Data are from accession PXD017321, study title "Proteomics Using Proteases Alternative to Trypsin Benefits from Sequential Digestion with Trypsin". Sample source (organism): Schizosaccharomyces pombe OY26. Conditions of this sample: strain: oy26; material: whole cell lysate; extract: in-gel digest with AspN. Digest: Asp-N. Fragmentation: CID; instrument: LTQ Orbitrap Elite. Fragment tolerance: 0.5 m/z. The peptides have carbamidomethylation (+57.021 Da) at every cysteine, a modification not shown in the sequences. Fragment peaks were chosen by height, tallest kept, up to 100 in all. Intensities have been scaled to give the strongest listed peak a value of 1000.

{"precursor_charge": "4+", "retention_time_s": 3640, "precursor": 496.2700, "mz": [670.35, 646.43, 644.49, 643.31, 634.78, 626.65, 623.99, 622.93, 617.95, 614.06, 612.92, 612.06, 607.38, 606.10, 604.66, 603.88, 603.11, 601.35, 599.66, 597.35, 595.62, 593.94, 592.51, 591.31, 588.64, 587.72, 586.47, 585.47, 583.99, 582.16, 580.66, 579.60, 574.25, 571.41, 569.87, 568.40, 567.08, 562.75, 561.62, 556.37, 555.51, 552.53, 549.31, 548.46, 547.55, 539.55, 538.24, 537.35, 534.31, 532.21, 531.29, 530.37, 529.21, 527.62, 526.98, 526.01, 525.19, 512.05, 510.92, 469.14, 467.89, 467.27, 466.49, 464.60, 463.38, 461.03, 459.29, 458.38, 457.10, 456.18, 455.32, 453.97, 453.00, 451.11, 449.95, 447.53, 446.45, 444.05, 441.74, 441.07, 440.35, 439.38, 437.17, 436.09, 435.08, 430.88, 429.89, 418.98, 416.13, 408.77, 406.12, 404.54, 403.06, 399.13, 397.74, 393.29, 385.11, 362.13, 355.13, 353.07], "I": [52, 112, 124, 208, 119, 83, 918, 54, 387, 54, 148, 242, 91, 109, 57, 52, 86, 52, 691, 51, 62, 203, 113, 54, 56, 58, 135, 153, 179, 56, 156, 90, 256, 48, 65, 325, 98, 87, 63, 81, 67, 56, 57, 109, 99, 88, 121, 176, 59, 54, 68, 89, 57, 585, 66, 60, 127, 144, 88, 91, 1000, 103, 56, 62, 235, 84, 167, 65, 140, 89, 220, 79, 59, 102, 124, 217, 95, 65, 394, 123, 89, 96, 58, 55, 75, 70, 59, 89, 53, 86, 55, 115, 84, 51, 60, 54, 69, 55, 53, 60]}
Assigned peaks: 455.32 b8++; 537.35 y9++; 599.66 y15+++; 606.10 y10++; 617.95 b16+++; 643.31 b6; 646.43 y5
Sequence: DAGKRDEHINSLVRKML
Conf.: 0.99
PTMs: none
Chemical formula: C83H144N28O26S
Calculated mass: 1981.0527 Da
Error: -0.9 ppm
Matched intensity: 14%
Backbone bonds with an ion: 6 of 16
Protein: Large ribosomal subunit protein uL30C (rpl701, O60143)
Neutral mass: 1981.051 Da